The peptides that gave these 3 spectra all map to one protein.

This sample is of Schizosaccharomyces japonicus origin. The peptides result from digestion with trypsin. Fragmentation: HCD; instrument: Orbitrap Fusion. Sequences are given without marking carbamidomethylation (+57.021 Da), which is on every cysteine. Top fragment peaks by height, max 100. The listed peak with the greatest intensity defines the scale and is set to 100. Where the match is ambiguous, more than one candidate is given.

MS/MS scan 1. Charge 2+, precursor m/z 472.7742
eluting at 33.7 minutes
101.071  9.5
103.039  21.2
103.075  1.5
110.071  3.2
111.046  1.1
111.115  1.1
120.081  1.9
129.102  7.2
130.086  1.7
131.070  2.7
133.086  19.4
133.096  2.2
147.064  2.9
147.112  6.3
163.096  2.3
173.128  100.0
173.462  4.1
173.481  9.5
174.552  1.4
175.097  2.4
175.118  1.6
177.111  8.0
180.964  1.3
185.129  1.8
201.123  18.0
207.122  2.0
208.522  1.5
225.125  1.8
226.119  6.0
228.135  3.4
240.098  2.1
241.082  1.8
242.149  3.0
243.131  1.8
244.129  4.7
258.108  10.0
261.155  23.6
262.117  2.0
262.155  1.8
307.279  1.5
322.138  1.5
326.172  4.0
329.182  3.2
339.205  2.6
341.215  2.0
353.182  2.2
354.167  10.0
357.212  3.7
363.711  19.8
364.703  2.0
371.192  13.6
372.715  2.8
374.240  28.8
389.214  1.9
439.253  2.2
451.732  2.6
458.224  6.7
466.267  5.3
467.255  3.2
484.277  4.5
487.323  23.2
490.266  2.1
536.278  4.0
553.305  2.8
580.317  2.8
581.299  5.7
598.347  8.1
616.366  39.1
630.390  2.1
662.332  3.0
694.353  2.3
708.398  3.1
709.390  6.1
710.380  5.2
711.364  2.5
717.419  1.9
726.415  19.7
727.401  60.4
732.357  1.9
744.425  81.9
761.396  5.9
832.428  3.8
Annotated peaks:
ion	m/z
y1 +K	147.112
y2 +N	261.155
y3 +L	374.240
y4 +I	487.323
y5 +E	616.366
y6 +Q	744.425
y6^2+	372.715
b2 +SL	201.123
b3 +Q	329.182
b4 +E	458.224
y1-H2O	129.102
y1-NH3	130.086
y2-NH3	244.129
y3-NH3	357.212
y6-H2O	726.415
y6-NH3	727.401
y6-H2O^2+	363.711
a2	173.128
internal-LN	228.135
internal-QE-H2O	240.098
internal-LQ	242.149
internal-QE	258.108
internal-ILN	341.215
internal-LQE-H2O	353.182
internal-LQE	371.192
internal-LQEI	484.277
immonium Q	101.071
Interpretation: SLQEILNK
Est. probability: 0.99

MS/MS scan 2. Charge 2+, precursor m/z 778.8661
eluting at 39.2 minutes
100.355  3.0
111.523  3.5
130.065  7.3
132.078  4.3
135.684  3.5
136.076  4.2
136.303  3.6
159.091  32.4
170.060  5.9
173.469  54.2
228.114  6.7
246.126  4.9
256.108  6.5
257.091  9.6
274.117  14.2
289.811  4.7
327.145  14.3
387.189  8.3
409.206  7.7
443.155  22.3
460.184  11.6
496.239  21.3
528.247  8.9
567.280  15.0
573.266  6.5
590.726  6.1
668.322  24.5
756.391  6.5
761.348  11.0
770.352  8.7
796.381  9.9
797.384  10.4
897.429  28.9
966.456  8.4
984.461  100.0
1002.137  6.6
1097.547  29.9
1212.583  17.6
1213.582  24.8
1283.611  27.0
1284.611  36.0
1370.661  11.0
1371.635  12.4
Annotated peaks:
ion	m/z
y3 +FDK	409.206
y4 +S	496.239
y5 +A	567.280
y6 +T	668.322
y7 +Q	796.381
y8 +T	897.429
y9 +S	984.461
y10 +L	1097.547
y11 +D	1212.583
y12 +A	1283.611
y13 +S	1370.661
b2 +WS	274.117
b4 +AD	460.184
b5 +L	573.266
b7 +ST	761.348
y9-H2O	966.456
b2-H2O	256.108
b3-H2O	327.145
a2	246.126
prec-NH3^2+	770.352
internal-SADL	387.189
immonium W	159.091
y11 iso1	1213.582
y12 iso1	1284.611
Interpretation: WSADLSTQTASFDK
Est. probability: 0.99

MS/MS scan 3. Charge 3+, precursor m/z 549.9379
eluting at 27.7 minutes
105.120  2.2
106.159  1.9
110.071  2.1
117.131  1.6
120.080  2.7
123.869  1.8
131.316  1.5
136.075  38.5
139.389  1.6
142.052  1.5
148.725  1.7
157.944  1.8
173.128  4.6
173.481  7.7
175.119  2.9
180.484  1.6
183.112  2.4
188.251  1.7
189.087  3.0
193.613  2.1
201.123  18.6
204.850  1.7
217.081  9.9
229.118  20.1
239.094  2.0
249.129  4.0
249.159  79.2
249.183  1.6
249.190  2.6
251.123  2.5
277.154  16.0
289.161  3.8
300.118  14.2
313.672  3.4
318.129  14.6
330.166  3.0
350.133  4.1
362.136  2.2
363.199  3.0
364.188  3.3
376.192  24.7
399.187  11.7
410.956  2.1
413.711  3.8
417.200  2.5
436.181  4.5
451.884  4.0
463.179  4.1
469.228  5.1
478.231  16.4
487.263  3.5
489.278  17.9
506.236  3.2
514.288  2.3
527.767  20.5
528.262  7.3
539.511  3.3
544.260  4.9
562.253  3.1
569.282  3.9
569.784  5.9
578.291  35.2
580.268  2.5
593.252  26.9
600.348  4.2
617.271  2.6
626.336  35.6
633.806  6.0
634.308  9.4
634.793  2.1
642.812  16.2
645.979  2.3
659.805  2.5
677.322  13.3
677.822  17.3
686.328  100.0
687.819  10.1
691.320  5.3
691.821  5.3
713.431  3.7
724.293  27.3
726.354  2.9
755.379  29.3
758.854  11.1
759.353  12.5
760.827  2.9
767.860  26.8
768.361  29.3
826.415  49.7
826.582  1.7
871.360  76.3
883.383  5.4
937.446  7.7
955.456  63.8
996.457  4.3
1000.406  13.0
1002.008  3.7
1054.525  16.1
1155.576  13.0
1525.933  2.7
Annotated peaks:
ion	m/z
y1 +R	175.119
y2 +N	289.161
y3 +S	376.192
y4 +L	489.278
y5 +H	626.336
y5^2+	313.672
y6 +E	755.379
y7 +A	826.415
y7^2+	413.711
y8 +E	955.456
y8^2+	478.231
y9 +V	1054.525
y9^2+	527.767
y10 +T	1155.576
y10^2+	578.291
y11^2+ +E	642.812
y12^2+ +S	686.328
y13^2+ +Y	767.860
b2 +LY	277.154
b3 +S	364.188
b10^2+	580.268
y8-H2O	937.446
y8-H2O^2+	469.228
y10-H2O^2+	569.282
y11-H2O^2+	633.806
y12-H2O^2+	677.322
y13-H2O^2+	758.854
y13-NH3^2+	759.353
a2	249.159
prec-NH3^3+	544.260
internal-TV-CO	173.128
internal-TV-H2O	183.112
internal-SE-CO	189.087
internal-TV	201.123
internal-SE	217.081
internal-SET-H2O	300.118
internal-SET	318.129
internal-ETV	330.166
internal-SETV	417.200
immonium H	110.071
immonium Y	136.075
y12-H2O^2+ iso1	677.822
y13^2+ iso1	768.361
Interpretation: LYSETVEAEHLSNR
Est. probability: 0.99
Probable co-eluting peptide: VEFMDDTSR [z=2] - b2 229.118, y3 363.199, y5 593.252, y6 724.293, y7 871.360, y8 1000.406

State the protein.
Nucleoporin NSP1 (nsp1, B6K209).

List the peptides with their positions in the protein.
SLQEILNK (378-385), WSADLSTQTASFDK (386-399), LYSETVEAEHLSNR (421-434).

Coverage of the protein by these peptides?
7% of the sequence (36 out of 553 residues).